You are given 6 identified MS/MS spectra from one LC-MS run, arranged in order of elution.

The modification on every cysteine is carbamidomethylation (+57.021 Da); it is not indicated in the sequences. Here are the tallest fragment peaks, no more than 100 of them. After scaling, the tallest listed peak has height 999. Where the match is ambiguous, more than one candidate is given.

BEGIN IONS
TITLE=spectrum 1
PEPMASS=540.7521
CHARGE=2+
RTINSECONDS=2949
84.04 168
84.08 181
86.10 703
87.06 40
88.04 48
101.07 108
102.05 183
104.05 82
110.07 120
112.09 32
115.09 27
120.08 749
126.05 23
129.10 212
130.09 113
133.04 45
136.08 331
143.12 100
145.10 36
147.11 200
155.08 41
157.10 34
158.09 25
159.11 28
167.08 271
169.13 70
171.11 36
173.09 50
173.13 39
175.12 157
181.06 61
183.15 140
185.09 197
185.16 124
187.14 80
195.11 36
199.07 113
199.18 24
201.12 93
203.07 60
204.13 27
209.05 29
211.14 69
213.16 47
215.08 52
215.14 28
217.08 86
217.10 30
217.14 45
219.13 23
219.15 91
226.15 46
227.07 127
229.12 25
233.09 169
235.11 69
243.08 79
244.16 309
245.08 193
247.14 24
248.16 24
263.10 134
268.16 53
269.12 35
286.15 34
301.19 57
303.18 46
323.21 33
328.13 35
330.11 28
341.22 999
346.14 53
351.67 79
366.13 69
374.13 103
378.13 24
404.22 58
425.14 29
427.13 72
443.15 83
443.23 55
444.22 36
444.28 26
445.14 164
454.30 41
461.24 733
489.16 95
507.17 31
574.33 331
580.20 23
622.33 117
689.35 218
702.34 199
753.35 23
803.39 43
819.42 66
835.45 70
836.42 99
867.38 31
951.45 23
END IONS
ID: EDFDIGTQR - confident
Chemical formula: C45H69N13O18; Theoretical neutral mass: 1079.4884 Da; Matched intensity: 40%; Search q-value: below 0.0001; Measured neutral mass: 1079.490 Da
Annotated peaks: 84.04 is imm E-H2O | 86.10 is imm L/I | 88.04 is imm D | 101.07 is imm Q | 102.05 is a1+ | 112.09 is imm R-NH3 | 120.08 is imm F | 158.09 is y1-NH3+ | 175.12 is y1+ | 217.08 is a2+ | 227.07 is b2-H2O+ | 245.08 is b2+ | 286.15 is y2-NH3+ | 303.18 is y2+ | 374.13 is b3-H2O+ | 378.13 is DFD internal | 404.22 is y3+ | 443.23 is y4-H2O+ | 444.22 is y4-NH3+ | 461.24 is y4+ | 489.16 is b4-H2O+ | 507.17 is b4+ | 574.33 is y5+ | 689.35 is y6+ | 836.42 is y7+ | 951.45 is y8+

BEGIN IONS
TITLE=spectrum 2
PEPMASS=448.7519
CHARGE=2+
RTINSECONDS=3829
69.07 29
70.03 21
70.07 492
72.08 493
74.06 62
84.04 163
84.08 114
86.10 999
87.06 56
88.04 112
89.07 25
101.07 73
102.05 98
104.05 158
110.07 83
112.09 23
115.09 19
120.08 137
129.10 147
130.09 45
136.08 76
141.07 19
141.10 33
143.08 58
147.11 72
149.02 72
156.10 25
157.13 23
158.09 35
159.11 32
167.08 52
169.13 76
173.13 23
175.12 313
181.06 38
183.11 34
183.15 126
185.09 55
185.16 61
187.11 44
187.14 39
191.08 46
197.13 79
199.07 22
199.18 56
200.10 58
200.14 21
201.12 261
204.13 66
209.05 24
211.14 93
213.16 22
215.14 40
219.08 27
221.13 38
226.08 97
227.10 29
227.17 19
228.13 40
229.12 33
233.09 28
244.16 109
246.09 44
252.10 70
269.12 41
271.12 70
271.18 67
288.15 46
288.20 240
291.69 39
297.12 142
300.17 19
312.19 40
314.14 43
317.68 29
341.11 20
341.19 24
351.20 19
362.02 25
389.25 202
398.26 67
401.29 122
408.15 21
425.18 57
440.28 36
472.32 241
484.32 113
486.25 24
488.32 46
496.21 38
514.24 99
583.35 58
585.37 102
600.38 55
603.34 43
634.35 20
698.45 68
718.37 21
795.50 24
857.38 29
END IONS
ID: [-17.0265]-QNAQAILR - confident
Chemical formula: C38H65N13O12; Theoretical neutral mass: 895.4876 Da; Matched intensity: 35%; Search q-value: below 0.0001; Measured neutral mass: 895.489 Da
Annotated peaks: 84.04 is a1+ | 86.10 is imm L/I | 87.06 is imm N | 101.07 is imm Q | 112.09 is imm R-NH3 | 158.09 is y1-NH3+ | 175.12 is y1+ | 209.05 is b2-NH3+ | 226.08 is b2+ | 269.12 is a3+ | 271.18 is y2-NH3+ | 288.20 is y2+ | 297.12 is b3+ | 314.14 is NAQ internal | 401.29 is y3+ | 408.15 is b4-NH3+ | 425.18 is b4+ | 472.32 is y4+ | 496.21 is b5+ | 583.35 is y5-NH3+ | 600.38 is y5+

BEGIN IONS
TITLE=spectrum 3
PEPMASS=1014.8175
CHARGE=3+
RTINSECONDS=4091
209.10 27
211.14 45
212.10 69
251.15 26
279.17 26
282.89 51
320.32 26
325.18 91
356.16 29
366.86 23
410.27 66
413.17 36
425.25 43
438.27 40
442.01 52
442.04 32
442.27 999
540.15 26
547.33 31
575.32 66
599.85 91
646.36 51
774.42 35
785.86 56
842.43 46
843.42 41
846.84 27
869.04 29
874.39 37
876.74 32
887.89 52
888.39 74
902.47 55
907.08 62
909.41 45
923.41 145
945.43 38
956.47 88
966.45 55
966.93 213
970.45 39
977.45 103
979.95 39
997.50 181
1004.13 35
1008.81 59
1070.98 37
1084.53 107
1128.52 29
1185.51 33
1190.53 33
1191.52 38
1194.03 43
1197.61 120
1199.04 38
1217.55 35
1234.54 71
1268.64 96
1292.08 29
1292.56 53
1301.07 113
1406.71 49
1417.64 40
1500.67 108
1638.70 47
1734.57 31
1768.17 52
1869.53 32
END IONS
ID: LPNIHAQQGNSCTSEHALQNGEVDPAVR - confident
Chemical formula: C125H200N42O45S; Theoretical neutral mass: 3041.4373 Da; Matched intensity: 61%; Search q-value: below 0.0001; Measured neutral mass: 3041.431 Da
Annotated peaks: 209.10 is HA internal | 211.14 is b2+ | 212.10 is PN internal | 251.15 is IH internal | 325.18 is b3+ | 410.27 is a4+ | 425.25 is y4-NH3+ | 438.27 is b4+ | 442.27 is y4+ | 547.33 is a5+ | 575.32 is b5+ | 646.36 is b6+ | 774.42 is b7+ | 842.43 is y8+ | 887.89 is b16++ | 888.39 is b16++ isotope | 902.47 is b8+ | 923.41 is b17++ | 956.47 is y9+ | 979.95 is b18++ | 1008.81 is p-H2O+++ | 1070.98 is y20++ | 1084.53 is y10+ | 1185.51 is b22-NH3++ | 1190.53 is y22-NH3++ | 1194.03 is b22++ | 1197.61 is y11+ | 1199.04 is y22++ | 1234.54 is y23++ | 1268.64 is y12+ | 1292.08 is b24-H2O++ | 1292.56 is b24-NH3++ | 1301.07 is b24++

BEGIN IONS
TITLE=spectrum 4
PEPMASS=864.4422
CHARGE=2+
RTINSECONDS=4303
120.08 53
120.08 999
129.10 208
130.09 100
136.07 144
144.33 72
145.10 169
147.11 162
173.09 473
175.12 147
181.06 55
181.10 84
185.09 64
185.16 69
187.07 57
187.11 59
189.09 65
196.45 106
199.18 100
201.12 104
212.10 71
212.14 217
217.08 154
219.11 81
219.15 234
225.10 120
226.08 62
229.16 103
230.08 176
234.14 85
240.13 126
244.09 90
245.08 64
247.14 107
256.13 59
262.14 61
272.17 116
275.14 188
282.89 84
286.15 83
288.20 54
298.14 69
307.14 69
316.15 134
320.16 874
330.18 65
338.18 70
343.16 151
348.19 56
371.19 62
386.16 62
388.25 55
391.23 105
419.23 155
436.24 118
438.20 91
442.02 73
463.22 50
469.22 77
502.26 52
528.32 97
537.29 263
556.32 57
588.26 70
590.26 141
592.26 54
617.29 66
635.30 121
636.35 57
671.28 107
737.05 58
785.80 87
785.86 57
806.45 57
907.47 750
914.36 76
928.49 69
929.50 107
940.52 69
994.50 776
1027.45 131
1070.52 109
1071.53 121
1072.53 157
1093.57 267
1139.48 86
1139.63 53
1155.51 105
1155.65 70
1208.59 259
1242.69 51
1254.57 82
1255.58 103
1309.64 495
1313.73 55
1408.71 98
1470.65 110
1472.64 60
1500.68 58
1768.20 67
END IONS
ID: TAFVTDVSPSSVTTTSK - confident
Chemical formula: C74H122N18O29; Theoretical neutral mass: 1726.8625 Da; Matched intensity: 58%; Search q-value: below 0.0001; Measured neutral mass: 1726.870 Da
Annotated peaks: 120.08 is imm F | 129.10 is y1-H2O+ | 130.09 is y1-NH3+ | 145.10 is a2+ | 147.11 is y1+ | 173.09 is b2+ | 185.09 is SP internal | 187.11 is VS internal | 189.09 is TS internal | 201.12 is VT internal | 217.08 is TD internal | 219.11 is AF internal | 219.15 is FV-CO internal | 234.14 is y2+ | 247.14 is FV internal | 298.14 is VTD-H2O internal | 316.15 is VTD internal | 320.16 is b3+ | 330.18 is FVT-H2O internal | 348.19 is FVT internal | 371.19 is VSPS internal | 391.23 is a4+ | 419.23 is b4+ | 436.24 is y4+ | 463.22 is FVTD internal | 502.26 is b5-H2O+ | 537.29 is y5+ | 617.29 is b6-H2O+ | 635.30 is b6+ | 636.35 is y6+ | 907.47 is y9+ | 994.50 is y10+ | 1093.57 is y11+ | 1208.59 is y12+ | 1309.64 is y13+ | 1408.71 is y14+

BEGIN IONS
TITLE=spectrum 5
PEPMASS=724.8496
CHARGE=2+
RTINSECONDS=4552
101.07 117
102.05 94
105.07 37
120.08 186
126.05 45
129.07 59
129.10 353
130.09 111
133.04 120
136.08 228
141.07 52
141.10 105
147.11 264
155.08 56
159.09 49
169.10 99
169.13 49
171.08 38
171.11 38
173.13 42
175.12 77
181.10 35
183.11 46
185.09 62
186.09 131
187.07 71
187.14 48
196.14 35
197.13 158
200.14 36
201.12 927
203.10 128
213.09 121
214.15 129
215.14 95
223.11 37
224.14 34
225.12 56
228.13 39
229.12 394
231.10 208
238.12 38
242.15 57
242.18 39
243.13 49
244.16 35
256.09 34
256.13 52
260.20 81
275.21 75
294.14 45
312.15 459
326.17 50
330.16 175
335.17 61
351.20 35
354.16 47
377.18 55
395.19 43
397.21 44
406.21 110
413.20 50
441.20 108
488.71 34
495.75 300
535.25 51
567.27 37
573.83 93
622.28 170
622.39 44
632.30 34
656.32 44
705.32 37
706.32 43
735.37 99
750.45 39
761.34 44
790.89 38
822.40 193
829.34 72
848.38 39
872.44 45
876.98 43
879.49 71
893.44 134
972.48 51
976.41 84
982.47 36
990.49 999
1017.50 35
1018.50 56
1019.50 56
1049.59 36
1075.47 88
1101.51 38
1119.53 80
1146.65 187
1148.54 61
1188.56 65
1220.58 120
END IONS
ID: DITEPASLSEAGMK - confident
Chemical formula: C60H101N15O24S; Theoretical neutral mass: 1447.6865 Da; Matched intensity: 62%; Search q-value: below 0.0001; Measured neutral mass: 1447.685 Da
Annotated peaks: 101.07 is AG-CO internal | 102.05 is imm E | 129.07 is AG internal | 129.10 is y1-H2O+ | 130.09 is y1-NH3+ | 141.10 is PA-CO internal | 147.11 is y1+ | 169.10 is PA internal | 187.14 is IT-CO internal | 197.13 is IT-H2O internal | 201.12 is a2+ | 203.10 is TE-CO internal | 213.09 is TE-H2O internal | 215.14 is IT internal | 229.12 is b2+ | 231.10 is TE internal | 238.12 is PAS-H2O internal | 256.13 is PAS internal | 312.15 is b3-H2O+ | 330.16 is b3+ | 335.17 is y3+ | 406.21 is y4+ | 441.20 is b4-H2O+ | 495.75 is y10++ | 535.25 is y5+ | 622.28 is y6+ | 735.37 is y7+ | 822.40 is y8+ | 893.44 is y9+ | 972.48 is y10-H2O+ | 990.49 is y10+ | 1101.51 is y11-H2O+ | 1119.53 is y11+ | 1220.58 is y12+

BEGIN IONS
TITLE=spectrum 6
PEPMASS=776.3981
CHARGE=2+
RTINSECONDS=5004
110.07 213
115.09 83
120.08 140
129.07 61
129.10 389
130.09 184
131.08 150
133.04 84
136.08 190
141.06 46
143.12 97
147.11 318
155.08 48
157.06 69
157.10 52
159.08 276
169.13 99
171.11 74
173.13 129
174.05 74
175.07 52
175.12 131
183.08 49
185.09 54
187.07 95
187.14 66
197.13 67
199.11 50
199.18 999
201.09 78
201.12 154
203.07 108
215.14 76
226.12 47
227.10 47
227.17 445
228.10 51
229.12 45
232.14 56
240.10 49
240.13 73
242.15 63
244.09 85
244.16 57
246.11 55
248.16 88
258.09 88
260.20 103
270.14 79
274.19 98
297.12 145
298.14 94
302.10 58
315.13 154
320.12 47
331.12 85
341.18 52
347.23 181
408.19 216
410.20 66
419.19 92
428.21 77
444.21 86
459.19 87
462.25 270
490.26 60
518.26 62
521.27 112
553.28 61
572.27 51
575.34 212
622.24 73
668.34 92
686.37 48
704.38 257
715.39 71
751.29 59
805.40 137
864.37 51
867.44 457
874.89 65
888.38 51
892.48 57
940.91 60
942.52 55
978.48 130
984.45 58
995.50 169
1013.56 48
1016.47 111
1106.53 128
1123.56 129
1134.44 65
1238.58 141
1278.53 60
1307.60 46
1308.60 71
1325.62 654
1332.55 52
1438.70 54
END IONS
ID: ILSDQQYEIDSLK - confident
Chemical formula: C68H110N16O25; Theoretical neutral mass: 1550.7828 Da; Matched intensity: 53%; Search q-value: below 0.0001; Measured neutral mass: 1550.782 Da
Annotated peaks: 129.10 is y1-H2O+ | 130.09 is y1-NH3+ | 136.08 is imm Y | 147.11 is y1+ | 173.13 is LS-CO internal | 175.07 is SD-CO internal | 199.18 is a2+ | 201.12 is LS internal | 203.07 is SD internal | 227.17 is b2+ | 229.12 is ID internal | 244.09 is DQ internal | 260.20 is y2+ | 331.12 is SDQ internal | 347.23 is y3+ | 444.21 is LSDQ internal | 462.25 is y4+ | 553.28 is y9-H2O++ | 575.34 is y5+ | 686.37 is y6-H2O+ | 704.38 is y6+ | 867.44 is y7+ | 978.48 is y8-NH3+ | 995.50 is y8+ | 1106.53 is y9-NH3+ | 1123.56 is y9+ | 1238.58 is y10+ | 1307.60 is y11-H2O+ | 1308.60 is y11-NH3+ | 1325.62 is y11+ | 1438.70 is y12+
Another precursor seems to contribute: SASSIMGNGGECQQIHFICTK/3 at m/z 775.69, with 159.08 is b2+ | 246.11 is b3+ | 248.16 is y2+ | 408.19 is y3+ | 521.27 is y4+ | 668.34 is y5+ | 805.40 is y6+

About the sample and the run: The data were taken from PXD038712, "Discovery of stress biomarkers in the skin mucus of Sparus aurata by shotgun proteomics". The sample is from Sparus aurata. Experimental condition: material: skin mucus; treatment: hypoxia. The peptides result from digestion with trypsin. Spectrometer: Q Exactive.